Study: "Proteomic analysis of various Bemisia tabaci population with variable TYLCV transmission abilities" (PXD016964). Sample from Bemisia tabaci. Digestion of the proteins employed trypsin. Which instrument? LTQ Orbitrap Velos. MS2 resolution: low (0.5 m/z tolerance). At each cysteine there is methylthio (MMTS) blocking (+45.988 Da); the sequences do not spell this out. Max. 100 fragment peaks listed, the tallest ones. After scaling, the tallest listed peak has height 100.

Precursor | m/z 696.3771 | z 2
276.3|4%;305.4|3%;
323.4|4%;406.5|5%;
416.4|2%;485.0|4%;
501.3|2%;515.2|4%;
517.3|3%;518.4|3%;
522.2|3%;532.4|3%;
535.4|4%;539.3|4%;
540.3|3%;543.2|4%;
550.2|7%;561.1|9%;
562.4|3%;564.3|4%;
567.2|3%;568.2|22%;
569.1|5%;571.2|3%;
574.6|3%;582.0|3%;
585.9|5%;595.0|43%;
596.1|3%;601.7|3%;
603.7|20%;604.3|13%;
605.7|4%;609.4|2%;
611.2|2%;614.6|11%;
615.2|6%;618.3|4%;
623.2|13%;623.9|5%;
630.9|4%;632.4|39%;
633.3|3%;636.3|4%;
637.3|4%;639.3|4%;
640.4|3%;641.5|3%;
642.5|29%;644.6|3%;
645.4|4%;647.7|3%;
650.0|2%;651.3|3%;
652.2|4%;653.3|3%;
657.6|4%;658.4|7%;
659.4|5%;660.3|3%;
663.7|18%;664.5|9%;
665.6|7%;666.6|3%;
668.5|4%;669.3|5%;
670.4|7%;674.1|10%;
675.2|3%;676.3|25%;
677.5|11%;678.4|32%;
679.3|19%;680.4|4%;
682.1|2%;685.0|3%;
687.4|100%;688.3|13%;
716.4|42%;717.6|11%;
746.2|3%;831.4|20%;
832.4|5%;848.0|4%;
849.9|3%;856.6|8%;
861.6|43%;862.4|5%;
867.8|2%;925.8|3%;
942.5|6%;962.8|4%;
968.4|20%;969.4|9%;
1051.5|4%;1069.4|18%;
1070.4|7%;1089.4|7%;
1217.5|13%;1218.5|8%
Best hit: KGHTHDAQTIKR
Confidence: 99%
Molecular formula: C58H98N22O18
Theoretical neutral mass: 1390.7429 Da
Mass error: -2.4 ppm
Share of listed intensity explained: 47%
Bonds covered: 10 of 11
Source protein: Uncharacterized protein (BEMITA_LOCUS8812, A0A9P0AG63)
Protein positions: 80-91
Stretches of unproven order: T9-I10
Ion assignments: [(517.3, "y4"), (645.4, "y5"), (716.4, "y6"), (831.4, "y7"), (968.4, "y8"), (1069.4, "y9"), (603.7, "y10^2"), (632.4, "y11^2"), (561.1, "b5"), (676.3, "b6"), (1089.4, "b10"), (1217.5, "b11"), (1051.5, "y9-H2O"), (595.0, "y10-H2O^2"), (623.2, "y11-H2O^2"), (543.2, "b5-H2O"), (687.4, "precursor-H2O^2"), (717.6, "y6 iso1"), (832.4, "y7 iso1"), (969.4, "y8 iso1"), (1070.4, "y9 iso1"), (1218.5, "b11 iso1")]